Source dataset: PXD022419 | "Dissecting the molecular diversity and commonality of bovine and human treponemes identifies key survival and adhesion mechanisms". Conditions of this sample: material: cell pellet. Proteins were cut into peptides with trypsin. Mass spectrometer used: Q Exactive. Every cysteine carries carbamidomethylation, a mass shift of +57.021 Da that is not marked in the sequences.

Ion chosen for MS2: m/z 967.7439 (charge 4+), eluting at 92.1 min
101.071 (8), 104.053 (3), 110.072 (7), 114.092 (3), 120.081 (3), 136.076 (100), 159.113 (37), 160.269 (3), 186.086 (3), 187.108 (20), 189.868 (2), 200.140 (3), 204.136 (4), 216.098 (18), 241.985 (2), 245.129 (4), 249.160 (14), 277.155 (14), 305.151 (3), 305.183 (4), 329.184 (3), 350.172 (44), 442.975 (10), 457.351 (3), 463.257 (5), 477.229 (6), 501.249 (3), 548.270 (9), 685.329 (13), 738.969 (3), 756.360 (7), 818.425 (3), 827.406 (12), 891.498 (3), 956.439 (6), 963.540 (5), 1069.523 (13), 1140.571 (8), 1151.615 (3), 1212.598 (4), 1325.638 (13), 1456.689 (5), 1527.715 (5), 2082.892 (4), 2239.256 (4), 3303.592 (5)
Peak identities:
- y2, 204.136
- y3, 305.183
- y5, 477.229
- y6, 548.270
- y7, 685.329
- y8, 756.360
- y9, 827.406
- y10, 956.439
- y11, 1069.523
- y12, 1140.571
- y14, 1325.638
- y15, 1456.689
- y16, 1527.715
- b2, 187.108
- b3, 350.172
- b4, 463.257
- a2, 159.113
- int NA, 186.086
- int SQ, 216.098
- int YL-CO, 249.160
- int YL, 277.155
- int SQI, 329.184
- imm Q, 101.071
- imm M, 104.053
- imm H, 110.072
- imm Y, 136.076
Possible identities:
#1 SVYLMEASQIIQHIASQTNLLAMNAAIEAAHAGDTGK - high, 90%
Modified residues: none | Elemental formula: C166H271N47O55S2 | Precursor error: +4.4 ppm | Intensity explained: 84% | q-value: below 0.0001